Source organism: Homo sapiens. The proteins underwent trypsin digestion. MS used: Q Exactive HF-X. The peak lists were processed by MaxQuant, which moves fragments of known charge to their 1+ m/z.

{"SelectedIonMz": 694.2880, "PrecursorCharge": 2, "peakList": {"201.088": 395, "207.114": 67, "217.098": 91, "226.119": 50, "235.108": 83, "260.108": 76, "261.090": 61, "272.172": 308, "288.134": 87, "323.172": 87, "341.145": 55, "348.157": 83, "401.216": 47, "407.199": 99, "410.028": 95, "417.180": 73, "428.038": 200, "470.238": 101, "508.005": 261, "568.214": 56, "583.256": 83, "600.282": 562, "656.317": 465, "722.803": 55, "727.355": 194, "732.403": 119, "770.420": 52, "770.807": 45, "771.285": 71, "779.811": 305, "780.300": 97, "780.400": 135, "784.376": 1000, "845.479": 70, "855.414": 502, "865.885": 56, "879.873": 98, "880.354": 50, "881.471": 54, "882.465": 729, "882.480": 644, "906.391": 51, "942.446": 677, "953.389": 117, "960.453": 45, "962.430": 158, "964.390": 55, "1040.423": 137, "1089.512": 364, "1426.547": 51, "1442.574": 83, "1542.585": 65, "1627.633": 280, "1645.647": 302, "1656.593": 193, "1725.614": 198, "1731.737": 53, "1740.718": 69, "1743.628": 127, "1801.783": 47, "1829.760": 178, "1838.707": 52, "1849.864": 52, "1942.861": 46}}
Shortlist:
- AEFSAGAWS[+79.9663]EPR - secure
Modifications: phosphorylation on S9 | Elemental formula: C58H83N16O22P | Calculated mass: 1386.5605 Da | Intensity explained: 43% | From protein: ADP-ribosylation factor-like protein 6-interacting protein 6 (ARL6IP6, Q8N6S5) | Taxon: Homo sapiens | Neutral mass: 1386.561 Da | Residues the ladder does not order: A1-E2, A5-W8, P11-R12
Annotation: b2 at 201.088 | internal FS-28 at 207.114 | internal FS-18 at 217.098 | internal FS at 235.108 | y2 at 272.172 | b3 at 348.157 | y3 at 401.216 | b4-18 at 417.180 | y4-98 at 470.238 | y4 at 568.214 | y5-98 at 656.317 | y6-98 at 727.355 | y7-98 at 784.376 | y8-98 at 855.414 | y9-98 at 942.446 | y8 at 953.389 | y9 at 1040.423 | y10-98 at 1089.512